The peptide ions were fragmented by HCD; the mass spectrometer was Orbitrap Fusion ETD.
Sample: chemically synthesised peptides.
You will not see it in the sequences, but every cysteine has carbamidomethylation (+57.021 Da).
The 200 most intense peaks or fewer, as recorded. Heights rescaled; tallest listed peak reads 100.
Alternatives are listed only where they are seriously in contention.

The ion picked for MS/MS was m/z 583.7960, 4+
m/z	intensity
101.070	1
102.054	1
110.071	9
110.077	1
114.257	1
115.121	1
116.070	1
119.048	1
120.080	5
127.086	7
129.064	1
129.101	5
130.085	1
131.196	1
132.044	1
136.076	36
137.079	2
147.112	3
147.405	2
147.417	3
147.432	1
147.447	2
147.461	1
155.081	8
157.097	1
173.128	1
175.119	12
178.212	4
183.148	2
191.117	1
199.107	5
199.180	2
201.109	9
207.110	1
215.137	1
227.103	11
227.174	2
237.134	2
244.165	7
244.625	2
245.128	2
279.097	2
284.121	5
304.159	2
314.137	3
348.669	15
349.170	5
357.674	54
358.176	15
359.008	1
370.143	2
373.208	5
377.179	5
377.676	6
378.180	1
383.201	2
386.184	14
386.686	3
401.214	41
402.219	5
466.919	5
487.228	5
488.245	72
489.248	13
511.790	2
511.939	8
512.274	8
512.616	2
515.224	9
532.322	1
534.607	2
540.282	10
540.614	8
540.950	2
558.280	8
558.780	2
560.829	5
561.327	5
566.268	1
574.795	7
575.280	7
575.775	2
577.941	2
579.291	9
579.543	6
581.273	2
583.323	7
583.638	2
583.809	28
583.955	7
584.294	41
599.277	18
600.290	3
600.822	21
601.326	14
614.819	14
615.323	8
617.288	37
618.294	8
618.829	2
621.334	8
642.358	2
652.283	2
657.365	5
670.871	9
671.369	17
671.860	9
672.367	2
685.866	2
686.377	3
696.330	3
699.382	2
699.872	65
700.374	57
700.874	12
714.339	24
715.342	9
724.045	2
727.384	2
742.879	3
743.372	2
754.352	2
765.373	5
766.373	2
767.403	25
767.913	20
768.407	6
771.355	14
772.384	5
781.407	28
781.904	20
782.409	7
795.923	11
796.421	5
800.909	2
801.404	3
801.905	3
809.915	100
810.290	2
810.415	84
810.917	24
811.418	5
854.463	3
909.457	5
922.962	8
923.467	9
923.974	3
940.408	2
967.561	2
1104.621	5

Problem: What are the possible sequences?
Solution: YDVHHLHRGLLGYGPESPER
Assignment confidence: confident, 99%
Next best: -

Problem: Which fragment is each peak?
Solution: 809.915 -> b14 2+, 810.415 -> b14 2+ isotope, 488.245 -> y4, 699.872 -> b12 2+, 700.374 -> b12 2+ isotope, 357.674 -> y6 2+, 401.214 -> y3, 617.288 -> y5, 136.076 -> immonium Y, 781.407 -> b13 2+, 714.339 -> y6, 810.917 -> b14 2+ 2nd isotope, 781.904 -> b13 2+ isotope, 599.277 -> y5-H2O, 671.369 -> b11 2+, 348.669 -> y6-H2O 2+, 358.176 -> y6 2+ isotope, 386.184 -> y7 2+, 614.819 -> b10 2+, 771.355 -> y7, 489.248 -> y4 isotope, 175.119 -> y1, 700.874 -> b12 2+ 2nd isotope, 227.103 -> internal PE, 540.282 -> b14 3+, 715.342 -> y6 isotope, 579.291 -> precursor-H2O 4+, 515.224 -> b4, 923.467 -> b16 2+ isotope, 671.860 -> b11 2+ isotope, 201.109 -> y3 2+, 110.071 -> immonium H, 558.280 -> b9 2+, 155.081 -> internal GP, 922.962 -> b16 2+, 618.294 -> y5 isotope, 615.323 -> b10 2+ isotope, 540.614 -> b14 3+ isotope, 782.409 -> b13 2+ 2nd isotope, 127.086 -> internal GP-CO, 579.543 -> precursor-NH3 4+, 377.676 -> y7-NH3 2+, 765.373 -> b6, 811.418 -> b14 2+ 3rd isotope, 349.170 -> y6-H2O 2+ isotope, 199.107 -> internal PE-CO, 466.919 -> b12 3+, 487.228 -> y9-H2O 2+, 377.179 -> y7-H2O 2+, 284.121 -> internal GPE, 402.219 -> y3 isotope, 801.905 -> b14-NH3 2+ isotope, 386.686 -> y7 2+ isotope, 314.137 -> internal PES, 696.330 -> y6-H2O, 801.404 -> b14-NH3 2+, 923.974 -> b16 2+ 2nd isotope, 600.290 -> y5-H2O isotope, 652.283 -> b5, 672.367 -> b11 2+ 2nd isotope, 304.159 -> y2, 766.373 -> b6 isotope, 558.780 -> b9 2+ isotope, 800.909 -> b14-H2O 2+, 227.174 -> internal LL, 137.079 -> immonium Y isotope, 540.950 -> b14 3+ 2nd isotope, 279.097 -> b2, 237.134 -> internal VH, 383.201 -> y3-H2O, 199.180 -> internal LL-CO, 244.625 -> y4 2+, 102.054 -> immonium E, 378.180 -> y7-NH3 2+ isotope

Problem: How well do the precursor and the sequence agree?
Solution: The theoretical m/z is 583.7950, which gives an error of +1.7 ppm.

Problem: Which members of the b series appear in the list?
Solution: b2, b4, b5, b6, b9, b10, b11, b12, b13, b14 and b16.

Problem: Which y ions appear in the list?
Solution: y1, y2, y3, y4, y5, y6 and y7.

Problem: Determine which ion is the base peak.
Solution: The signal at m/z 809.915 corresponds to b14 2+, namely the first 14 residues (YDVHHLHRGLLGYG), charge 2+.